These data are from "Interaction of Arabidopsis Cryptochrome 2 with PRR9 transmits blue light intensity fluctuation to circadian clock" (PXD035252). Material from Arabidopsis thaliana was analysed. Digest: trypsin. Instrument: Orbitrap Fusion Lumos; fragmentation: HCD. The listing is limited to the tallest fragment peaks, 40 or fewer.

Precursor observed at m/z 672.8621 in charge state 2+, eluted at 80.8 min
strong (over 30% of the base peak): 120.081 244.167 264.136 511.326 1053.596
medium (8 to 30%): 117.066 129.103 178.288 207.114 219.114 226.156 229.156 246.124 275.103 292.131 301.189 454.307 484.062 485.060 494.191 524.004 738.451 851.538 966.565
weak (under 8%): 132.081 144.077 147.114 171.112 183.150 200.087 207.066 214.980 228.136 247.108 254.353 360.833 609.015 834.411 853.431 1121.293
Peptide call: (+57.02)-SFSDLNLGPIPK - toss-up
Precursor neutral mass: 1343.710 Da
Fragment assignments:
264.136: a2
244.167: y2
1053.596: y10
120.081: imm. F
511.326: y5
117.066: a1
292.131: b2
966.565: y9
226.156: y2-H2O
494.191: b4
738.451: y7
129.103: y1-H2O
454.307: y4
851.538: y8
147.114: y1
834.411: b7
228.136: internal LN
171.112: internal LG